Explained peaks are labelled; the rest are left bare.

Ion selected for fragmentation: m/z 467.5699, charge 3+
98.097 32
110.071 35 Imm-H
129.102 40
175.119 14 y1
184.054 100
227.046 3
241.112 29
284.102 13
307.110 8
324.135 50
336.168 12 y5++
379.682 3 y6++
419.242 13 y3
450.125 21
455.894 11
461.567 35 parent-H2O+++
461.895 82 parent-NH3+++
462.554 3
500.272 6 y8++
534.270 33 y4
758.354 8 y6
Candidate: QGTDKLSHDLMR (confident, 99%)
Modifications: none; Formula: C57H97N19O20S; Calculated mass: 1399.6878 Da; Precursor mass error: +0.1 ppm; Share of listed intensity explained: 44%; Backbone bonds with an ion: 6 of 11; Protein match: GTPase Obg (obg, Q88Q08); Measured neutral mass: 1399.688 Da; Order taken from the database: Q1-D4, K5-L6, L10-M11

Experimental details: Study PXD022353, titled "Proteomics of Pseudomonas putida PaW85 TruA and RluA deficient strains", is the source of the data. The sample was obtained from Pseudomonas putida KT2440. Experimental condition: strain: PaW85 (KT2440 isogenic); material: whole cells; genotype: rluA deletion; medium: M9 glucose + casamino acids; time: mid-log phase. For digestion, trypsin was used. Spectra from LTQ Orbitrap XL.